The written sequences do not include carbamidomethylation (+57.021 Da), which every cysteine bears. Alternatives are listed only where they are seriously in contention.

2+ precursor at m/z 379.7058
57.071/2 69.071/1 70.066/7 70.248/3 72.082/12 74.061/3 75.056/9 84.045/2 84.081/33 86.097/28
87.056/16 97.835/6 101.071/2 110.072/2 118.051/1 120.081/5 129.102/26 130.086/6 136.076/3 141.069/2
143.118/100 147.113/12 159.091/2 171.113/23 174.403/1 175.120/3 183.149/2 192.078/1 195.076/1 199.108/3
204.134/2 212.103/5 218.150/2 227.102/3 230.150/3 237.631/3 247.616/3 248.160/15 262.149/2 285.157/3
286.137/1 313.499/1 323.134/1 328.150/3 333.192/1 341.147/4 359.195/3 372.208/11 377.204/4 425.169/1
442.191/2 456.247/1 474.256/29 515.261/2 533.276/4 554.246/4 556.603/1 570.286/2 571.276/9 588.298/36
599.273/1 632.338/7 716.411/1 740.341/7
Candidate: GINPETK
How sure: firm, 98%
Calculated mass: 757.3970 Da
Intensity explained: 78%
Cleavages seen: 5 of 6
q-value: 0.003
Order taken from the database: G1-I2
Peak annotations: y1+ 147.113, y2+ 248.160, y3+ 377.204, y4+ 474.256, y4++ 237.631, y5+ 588.298, b2+ 171.113, b3+ 285.157, y1-H2O+ 129.102, y1-NH3+ 130.086, y2-H2O+ 230.150, y3-H2O+ 359.195, y4-H2O+ 456.247, y5-H2O+ 570.286, y5-NH3+ 571.276, y5-NH3++ 286.137, a2+ 143.118, internal-PE-CO 199.108, internal-NP 212.103, internal-PE 227.102, internal-NPE-H2O 323.134, internal-PET 328.150, internal-NPE 341.147, internal-NPET 442.191, imm(P) 70.066, imm(T) 74.061, imm(E-H2O) 84.045, imm(K-NH3) 84.081, imm(L/I) 86.097, imm(N) 87.056

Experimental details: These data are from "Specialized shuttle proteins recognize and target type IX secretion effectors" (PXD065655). Species: Flavobacterium johnsoniae. Recorded for this sample: strain: CJ1827 (streptomycin-resistant derivative of ATCC 17061); material: cell lysate; medium: Casitone Yeast Extract (CYE); extract: anti-GFP co-immunoprecipitation after DSSO cross-linking. Digested with trypsin. Recorded on Q Exactive Plus. Where isotope peaks gave a fragment's charge, it was converted to its singly charged m/z.